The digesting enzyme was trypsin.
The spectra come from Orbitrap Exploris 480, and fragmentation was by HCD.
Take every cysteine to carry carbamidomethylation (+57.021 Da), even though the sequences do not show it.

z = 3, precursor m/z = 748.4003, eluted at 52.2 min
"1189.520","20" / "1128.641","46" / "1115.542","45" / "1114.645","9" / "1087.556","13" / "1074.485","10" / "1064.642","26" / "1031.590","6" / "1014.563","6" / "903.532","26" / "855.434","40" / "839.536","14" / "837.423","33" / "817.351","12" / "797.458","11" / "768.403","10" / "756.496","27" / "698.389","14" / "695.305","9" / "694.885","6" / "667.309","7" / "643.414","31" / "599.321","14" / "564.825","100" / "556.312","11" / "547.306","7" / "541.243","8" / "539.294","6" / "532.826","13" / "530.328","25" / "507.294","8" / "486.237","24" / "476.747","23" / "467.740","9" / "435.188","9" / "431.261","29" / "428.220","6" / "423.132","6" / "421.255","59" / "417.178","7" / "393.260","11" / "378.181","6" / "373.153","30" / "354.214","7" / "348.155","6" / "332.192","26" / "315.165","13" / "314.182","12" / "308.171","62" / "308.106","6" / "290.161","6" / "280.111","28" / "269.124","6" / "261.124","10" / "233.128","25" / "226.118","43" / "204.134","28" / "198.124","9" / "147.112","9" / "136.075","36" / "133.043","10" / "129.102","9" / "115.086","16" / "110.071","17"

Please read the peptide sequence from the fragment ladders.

The precursor at m/z 748.4003 with charge 3+ has a neutral mass of 2242.179 Da.

Here is the y series, read from the C-terminus and starting from water plus a proton (19.018):
y1 147.112: +128.094 = K
y2 204.134: +57.022 = G
y3 332.192: +128.058 = Q
y4 431.261: +99.069 = V
y5 530.328: +99.067 = V
y6 643.414: +113.086 = L/I
y7 756.496: +113.082 = L/I
y8 903.532: +147.036 = M(+15.99)
y9 1031.590: +128.058 = Q
y10 1128.641: +97.051 = P
Interval from the last y ion to the full peptide (MH+): 1114.55 = a gap (residues unknown)

b-ion series, N-terminus onward, starting at 1.007 (a proton):
b? 308.171: +307.164 = a gap (residues unknown)
b? 421.255: +113.084 = L/I
b? 768.403: +347.148 = a gap (residues unknown)
b? 855.434: +87.031 = S
b? 1115.542: +260.108 = a gap (could be L/I + M(+15.99), or P + Y, in either order)

Reading, N- to C-terminus: [307.164]L[347.148]S[260.108]PQM(+15.99)LLVVQGK (unresolved stretches are given as masses). I and L are not distinguished.

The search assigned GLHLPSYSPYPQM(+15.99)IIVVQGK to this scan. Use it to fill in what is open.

GLH weighs 307.164, for the gap of 307.164.
PSY weighs 347.148, for the gap of 347.148.
PY weighs 260.116, for the gap of 260.108.
Its calculated mass is 2242.182 Da, and the precursor gives 2242.179.

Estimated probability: 0.99
Peak labels: 110.07 = imm. H, 129.10 = y(1)-H2O, 136.08 = imm. Y, 147.11 = y(1), 198.12 = internal-PQ-CO, 204.13 = y(2), 226.12 = internal-PQ, 233.13 = internal-PY-CO, 261.12 = internal-PY, 290.16 = b(3)-H2O, 308.17 = b(3), 314.18 = y(3)-H2O, 315.17 = y(3)-NH3, 332.19 = y(3), 348.16 = internal-PSY, 373.15 = internal-PQM(+15.99), 393.26 = a(4), 421.26 = b(4), 428.22 = b(8)++, 431.26 = y(4), 435.19 = internal-PSYS, 467.74 = b(9)-H2O++, 476.75 = b(9)++, 486.24 = internal-PYPQ, 530.33 = y(5), 532.83 = y(10)-CH4SO++, 556.31 = y(10)-NH3++, 564.83 = y(10)++, 599.32 = internal-PQM(+15.99)II, 643.41 = y(6), 694.89 = y(12)++, 695.31 = internal-PSYSPY, 698.39 = internal-PQM(+15.99)IIV, 756.50 = y(7), 768.40 = b(7), 837.42 = b(8)-H2O, 839.54 = y(8)-CH4SO, 855.43 = b(8), 903.53 = y(8), 1014.56 = y(9)-NH3, 1031.59 = y(9), 1064.64 = y(10)-CH4SO, 1087.56 = a(10), 1115.54 = b(10), 1128.64 = y(10)